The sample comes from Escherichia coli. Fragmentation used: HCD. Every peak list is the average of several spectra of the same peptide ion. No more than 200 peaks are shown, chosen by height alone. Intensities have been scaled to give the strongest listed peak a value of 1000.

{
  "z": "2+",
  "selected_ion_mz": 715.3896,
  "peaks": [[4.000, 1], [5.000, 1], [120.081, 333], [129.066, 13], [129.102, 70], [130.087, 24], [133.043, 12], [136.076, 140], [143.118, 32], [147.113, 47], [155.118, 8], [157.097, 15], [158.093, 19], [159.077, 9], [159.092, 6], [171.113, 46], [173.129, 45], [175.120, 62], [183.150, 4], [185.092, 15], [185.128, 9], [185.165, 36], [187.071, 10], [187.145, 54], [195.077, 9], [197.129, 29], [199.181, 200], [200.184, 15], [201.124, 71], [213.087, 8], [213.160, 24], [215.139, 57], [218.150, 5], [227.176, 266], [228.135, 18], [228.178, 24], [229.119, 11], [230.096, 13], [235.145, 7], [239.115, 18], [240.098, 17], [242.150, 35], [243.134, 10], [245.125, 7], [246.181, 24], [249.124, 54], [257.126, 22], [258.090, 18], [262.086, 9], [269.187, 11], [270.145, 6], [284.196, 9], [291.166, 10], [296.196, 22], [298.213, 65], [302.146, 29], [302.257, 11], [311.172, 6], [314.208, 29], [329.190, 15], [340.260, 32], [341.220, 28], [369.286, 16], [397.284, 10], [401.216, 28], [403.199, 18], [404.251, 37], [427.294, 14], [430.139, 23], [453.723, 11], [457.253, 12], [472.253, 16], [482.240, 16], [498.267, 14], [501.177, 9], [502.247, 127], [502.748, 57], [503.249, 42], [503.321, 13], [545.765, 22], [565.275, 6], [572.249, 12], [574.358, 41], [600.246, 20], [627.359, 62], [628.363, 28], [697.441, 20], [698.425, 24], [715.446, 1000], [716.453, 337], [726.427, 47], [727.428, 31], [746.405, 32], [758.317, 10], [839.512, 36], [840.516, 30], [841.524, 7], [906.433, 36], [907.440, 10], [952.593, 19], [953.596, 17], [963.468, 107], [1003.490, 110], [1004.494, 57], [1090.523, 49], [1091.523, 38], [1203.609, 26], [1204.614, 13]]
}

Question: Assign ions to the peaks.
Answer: 147.113 y(1); 246.181 y(2); 404.251 y(4); 503.321 y(5); 574.358 y(6); 746.405 y(8); 906.433 y(9); 453.723 y(9)^2+; 1003.490 y(10); 502.247 y(10)^2+; 1090.523 y(11); 545.765 y(11)^2+; 1203.609 y(12); 227.176 b(2); 340.260 b(3); 427.294 b(4); 129.102 y(1)-H2O; 130.087 y(1)-NH3; 199.181 a(2); 296.196 int LLS-H2O; 314.208 int LLS; 430.139 int PC[Carbamidomethyl]GN[Deamidated]; 501.177 int PC[Carbamidomethyl]GN[Deamidated]A; 600.246 int PC[Carbamidomethyl]GN[Deamidated]AV; 133.043 immonium C(cam); 200.184 a(2) iso1; 228.178 b(2) iso1; 502.748 y(10)^2+ iso1; 503.249 y(10)^2+ iso2; 907.440 y(9) iso1; 1004.494 y(10) iso1; 1091.523 y(11) iso1; 1204.614 y(12) iso1

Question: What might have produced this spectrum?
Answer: {"ILLSPC[Carbamidomethyl]GN[Deamidated]AVSAVK": "99%"}

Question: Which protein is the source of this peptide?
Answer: Protein FimF (fimF, P08189), residues 73 to 86.

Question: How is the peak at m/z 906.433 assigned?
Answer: The ion y(9) gives the peak at m/z 906.433; it corresponds to the last 9 residues (CGNAVSAVK), charge 1+.

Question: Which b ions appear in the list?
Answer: b2, b3 and b4.

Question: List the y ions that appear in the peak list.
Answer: y1, y2, y4, y5, y6, y8, y9, y10, y11 and y12.